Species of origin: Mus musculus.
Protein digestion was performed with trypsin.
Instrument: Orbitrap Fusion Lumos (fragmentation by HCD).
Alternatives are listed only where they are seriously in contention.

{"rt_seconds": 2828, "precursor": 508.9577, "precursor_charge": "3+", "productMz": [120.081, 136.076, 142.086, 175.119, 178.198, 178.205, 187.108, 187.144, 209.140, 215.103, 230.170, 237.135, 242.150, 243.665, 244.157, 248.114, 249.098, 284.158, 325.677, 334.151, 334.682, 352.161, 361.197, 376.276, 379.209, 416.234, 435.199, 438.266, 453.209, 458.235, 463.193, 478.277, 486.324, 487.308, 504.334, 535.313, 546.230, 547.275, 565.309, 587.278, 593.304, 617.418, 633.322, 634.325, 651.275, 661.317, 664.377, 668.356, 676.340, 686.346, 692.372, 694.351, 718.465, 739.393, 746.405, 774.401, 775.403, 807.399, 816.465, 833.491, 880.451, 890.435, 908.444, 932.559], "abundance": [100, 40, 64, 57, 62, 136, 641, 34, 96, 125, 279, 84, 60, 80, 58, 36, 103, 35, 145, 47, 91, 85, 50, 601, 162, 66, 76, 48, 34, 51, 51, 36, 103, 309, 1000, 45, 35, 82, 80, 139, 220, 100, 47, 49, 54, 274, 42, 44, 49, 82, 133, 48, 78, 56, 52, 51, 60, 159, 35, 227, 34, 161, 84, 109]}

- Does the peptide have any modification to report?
  Yes. Present: a TMT 6/10/11-plex tag on K11.

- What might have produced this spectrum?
  DVLQHVDTIQK(tmt) (very strong, 99%)

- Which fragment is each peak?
  187.108 a2
209.140 HV-CO internal
215.103 b2
230.170 cleaved tag
237.135 HV internal
242.150 LQ internal
244.157 y2-NH3++
352.161 HVD internal
376.276 y1
379.209 LQH internal
453.209 HVDT internal
478.277 VLQH internal
486.324 y2-H2O
487.308 y2-NH3
504.334 y2
535.313 y7++
565.309 a5
593.304 b5
617.418 y3
664.377 a6
692.372 b6
718.465 y4
807.399 b7
816.465 y5-NH3
833.491 y5
880.451 a8
890.435 b8-H2O
908.444 b8
932.559 y6

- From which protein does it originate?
  Monoglyceride lipase (Mgll, O35678), residues 99 to 109.

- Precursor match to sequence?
  Theoretical m/z 508.9576; mass error +0.1 ppm.

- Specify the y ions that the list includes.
  y1, y2, y3, y4, y5, y6 and y7.

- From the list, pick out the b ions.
  b2, b5, b6, b7 and b8.